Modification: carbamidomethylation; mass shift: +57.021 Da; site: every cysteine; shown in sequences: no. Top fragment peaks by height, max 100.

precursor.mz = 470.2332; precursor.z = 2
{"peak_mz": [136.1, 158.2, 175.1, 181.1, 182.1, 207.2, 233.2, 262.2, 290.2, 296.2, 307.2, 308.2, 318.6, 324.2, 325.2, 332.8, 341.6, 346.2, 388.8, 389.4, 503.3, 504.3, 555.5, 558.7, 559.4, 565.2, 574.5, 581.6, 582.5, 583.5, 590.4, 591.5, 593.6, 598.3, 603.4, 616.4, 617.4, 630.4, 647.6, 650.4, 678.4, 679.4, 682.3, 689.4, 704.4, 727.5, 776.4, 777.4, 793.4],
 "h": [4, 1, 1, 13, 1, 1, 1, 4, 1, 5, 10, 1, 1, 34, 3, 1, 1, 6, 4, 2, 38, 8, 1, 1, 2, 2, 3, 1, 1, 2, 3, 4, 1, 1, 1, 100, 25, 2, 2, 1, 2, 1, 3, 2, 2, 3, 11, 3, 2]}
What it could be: {"YCLGAIDK": 0.85, "YCLGALDK": 0.15}
These differ only by I and L, which have the same mass.
Elemental formula: C41H66N10O13S
Calculated monoisotopic mass: 938.4532 Da
Precursor error: -1.4 ppm
Intensity explained: 76%
Bond coverage: 6 of 7
Measured neutral mass: 938.452 Da
What each peak is (first sequence):
ion	m/z
y2	262.2
a2	296.2
b2-NH3	307.2
b2	324.2
y7++	388.8
y5	503.3
y5 iso1	504.3
b5	565.2
y6	616.4
y6 iso1	617.4
y7	776.4
y7 iso1	777.4
b7	793.4

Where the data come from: Proteins were cut into peptides with trypsin. The experiment used CID for fragmentation. Fragments were measured at unit resolution, so match them within 0.5 m/z.